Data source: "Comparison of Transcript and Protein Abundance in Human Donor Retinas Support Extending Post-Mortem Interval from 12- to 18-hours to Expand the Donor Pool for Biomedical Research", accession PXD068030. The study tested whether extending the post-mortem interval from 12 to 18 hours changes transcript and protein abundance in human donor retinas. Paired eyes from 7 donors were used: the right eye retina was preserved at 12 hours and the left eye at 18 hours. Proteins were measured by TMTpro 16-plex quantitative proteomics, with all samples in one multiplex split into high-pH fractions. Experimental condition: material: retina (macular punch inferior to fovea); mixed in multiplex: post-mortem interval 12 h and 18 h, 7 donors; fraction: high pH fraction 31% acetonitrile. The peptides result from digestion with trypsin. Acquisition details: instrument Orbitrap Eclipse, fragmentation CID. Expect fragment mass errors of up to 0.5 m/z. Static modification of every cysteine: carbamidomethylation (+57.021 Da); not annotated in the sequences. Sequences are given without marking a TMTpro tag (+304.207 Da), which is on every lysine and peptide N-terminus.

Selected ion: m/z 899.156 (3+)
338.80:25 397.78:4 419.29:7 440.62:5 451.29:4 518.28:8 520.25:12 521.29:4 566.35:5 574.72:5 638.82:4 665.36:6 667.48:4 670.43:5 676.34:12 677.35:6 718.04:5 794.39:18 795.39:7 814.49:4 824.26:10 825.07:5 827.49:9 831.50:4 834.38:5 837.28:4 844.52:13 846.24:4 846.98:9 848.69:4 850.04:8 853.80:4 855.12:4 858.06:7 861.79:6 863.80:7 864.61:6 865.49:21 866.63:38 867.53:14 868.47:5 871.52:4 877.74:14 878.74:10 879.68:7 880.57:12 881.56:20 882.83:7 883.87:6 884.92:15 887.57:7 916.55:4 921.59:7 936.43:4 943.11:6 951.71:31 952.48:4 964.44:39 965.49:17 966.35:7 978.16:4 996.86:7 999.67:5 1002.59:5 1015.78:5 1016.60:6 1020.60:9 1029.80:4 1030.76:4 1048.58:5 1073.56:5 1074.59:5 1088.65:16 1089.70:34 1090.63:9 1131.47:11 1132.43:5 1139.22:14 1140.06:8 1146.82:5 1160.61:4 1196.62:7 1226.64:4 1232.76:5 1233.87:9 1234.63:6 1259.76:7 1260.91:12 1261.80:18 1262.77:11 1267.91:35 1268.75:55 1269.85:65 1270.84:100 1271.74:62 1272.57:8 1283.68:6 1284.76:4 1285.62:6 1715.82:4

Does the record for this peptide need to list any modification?
Negative.

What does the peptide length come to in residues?
Length: 22 residues.

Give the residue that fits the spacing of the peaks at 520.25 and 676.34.
Difference 156.09, in line with arginine (R) (residue mass 156.10).

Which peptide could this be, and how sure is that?
NVFEAVPVTTGGAPIFDRPFTR (confidence 99%)

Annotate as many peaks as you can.
- 964.44: b6
- 866.63: y16++
- 1089.70: y20++
- 951.71: y18++
- 338.80: y5++
- 865.49: b5
- 794.39: b4
- 965.49: b6 13C
- 1088.65: b18++
- 1139.22: y21++
- 520.25: y4
- 676.34: y5
- 1260.91: b21++
- 1131.47: y9-NH3
- 518.28: b2
- 419.29: b1
- 795.39: b4 13C
- 677.35: y5 13C
- 665.36: b3
- 1132.43: y9-NH3 13C
- 718.04: y13++
- 667.48: y12++
- 1160.61: b8
- 521.29: y4 13C
- 638.82: y11++